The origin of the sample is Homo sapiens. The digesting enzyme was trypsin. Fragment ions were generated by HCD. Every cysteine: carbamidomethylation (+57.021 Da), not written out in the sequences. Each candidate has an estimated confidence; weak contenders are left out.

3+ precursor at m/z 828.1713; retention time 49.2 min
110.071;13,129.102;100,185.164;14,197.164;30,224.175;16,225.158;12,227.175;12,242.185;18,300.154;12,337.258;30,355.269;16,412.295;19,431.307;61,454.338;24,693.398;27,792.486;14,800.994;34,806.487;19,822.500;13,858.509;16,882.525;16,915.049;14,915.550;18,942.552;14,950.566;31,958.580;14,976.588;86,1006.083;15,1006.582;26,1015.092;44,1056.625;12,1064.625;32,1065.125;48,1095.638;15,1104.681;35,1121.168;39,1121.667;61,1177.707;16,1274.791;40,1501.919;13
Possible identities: {"KLLVEALDVNIGIKGLIFDRKK": "99%"}
Modified residues: none
Formula: C115H200N30O30
Precursor mass error: -5.1 ppm
Share of listed intensity explained: 91%
Taxon: Homo sapiens
Residues whose order the peaks leave open: G12-I13, G15-L16, F18-D19, R20-K22
What each peak is: 129.102 is y1-H2O, 224.175 is b2-H2O, 225.158 is b2-NH3, 227.175 is int(LL), 242.185 is b2, 300.154 is int(VEA), 337.258 is b3-H2O, 355.269 is b3, 431.307 is y3, 454.338 is b4, 693.398 is y5, 792.486 is y14-NH3++, 800.994 is y14++, 806.487 is y6, 822.500 is precursor-NH3+++, 858.509 is y15++, 882.525 is b8, 915.049 is y16++, 915.550 is y16++ isotope, 950.566 is y17++, 958.580 is y8-H2O, 976.588 is y8, 1006.083 is y18-H2O++, 1006.582 is y18-NH3++, 1015.092 is y18++, 1064.625 is y19++, 1065.125 is y19++ isotope, 1095.638 is b10, 1104.681 is y9, 1121.168 is y20++, 1121.667 is y20++ isotope, 1177.707 is y21++, 1274.791 is y11, 1501.919 is y13